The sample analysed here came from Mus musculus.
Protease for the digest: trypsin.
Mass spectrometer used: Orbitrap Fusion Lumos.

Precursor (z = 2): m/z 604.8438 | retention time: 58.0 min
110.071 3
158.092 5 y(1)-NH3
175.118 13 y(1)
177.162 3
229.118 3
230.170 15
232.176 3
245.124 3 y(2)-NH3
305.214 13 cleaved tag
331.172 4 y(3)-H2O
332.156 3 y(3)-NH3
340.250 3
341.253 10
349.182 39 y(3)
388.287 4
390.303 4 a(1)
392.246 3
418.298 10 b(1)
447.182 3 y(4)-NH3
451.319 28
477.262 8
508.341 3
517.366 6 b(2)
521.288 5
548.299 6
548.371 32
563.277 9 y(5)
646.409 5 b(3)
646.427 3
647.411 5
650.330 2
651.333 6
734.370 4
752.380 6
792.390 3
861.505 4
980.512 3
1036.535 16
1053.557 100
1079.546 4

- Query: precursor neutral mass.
  That works out to 1207.673 Da: (m/z − 1.00728) × 2.

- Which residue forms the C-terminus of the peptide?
  Arginine, R.

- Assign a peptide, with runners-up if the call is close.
  (tmtpro)-LVEVDSSR
Estimated confidence: 99%

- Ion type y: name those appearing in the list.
  y1, y3 and y5.

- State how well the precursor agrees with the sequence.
  That is an error of -0.2 ppm, since the calculated m/z is 604.8439.